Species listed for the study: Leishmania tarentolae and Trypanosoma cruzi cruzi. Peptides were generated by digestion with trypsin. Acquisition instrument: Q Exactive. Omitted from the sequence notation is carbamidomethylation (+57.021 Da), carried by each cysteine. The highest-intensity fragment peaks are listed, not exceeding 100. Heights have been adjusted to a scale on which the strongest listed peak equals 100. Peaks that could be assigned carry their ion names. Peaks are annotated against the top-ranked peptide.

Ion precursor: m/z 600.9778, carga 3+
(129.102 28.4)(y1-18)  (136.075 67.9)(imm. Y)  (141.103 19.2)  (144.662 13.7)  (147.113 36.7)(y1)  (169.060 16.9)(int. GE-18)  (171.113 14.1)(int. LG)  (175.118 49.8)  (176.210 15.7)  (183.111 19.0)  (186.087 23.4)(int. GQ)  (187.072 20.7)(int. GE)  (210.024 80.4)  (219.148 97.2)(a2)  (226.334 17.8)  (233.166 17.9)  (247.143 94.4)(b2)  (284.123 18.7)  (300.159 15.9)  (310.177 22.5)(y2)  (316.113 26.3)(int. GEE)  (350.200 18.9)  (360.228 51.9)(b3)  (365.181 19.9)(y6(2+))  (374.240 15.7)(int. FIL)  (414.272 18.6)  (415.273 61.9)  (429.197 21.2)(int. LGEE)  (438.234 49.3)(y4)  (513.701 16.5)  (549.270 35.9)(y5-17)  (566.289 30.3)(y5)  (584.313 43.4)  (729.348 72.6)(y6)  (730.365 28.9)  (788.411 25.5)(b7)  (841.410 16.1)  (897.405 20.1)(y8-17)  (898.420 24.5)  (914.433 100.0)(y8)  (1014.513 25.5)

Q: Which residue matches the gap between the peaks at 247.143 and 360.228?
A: The spacing comes out at 113.085. That corresponds to leucine or isoleucine (L/I), residue mass 113.084.

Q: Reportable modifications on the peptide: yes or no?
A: No modifications to list.

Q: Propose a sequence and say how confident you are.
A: VFILGEEVGQYQGAYK
Match probability: 0.99
Alternative assignments: none in contention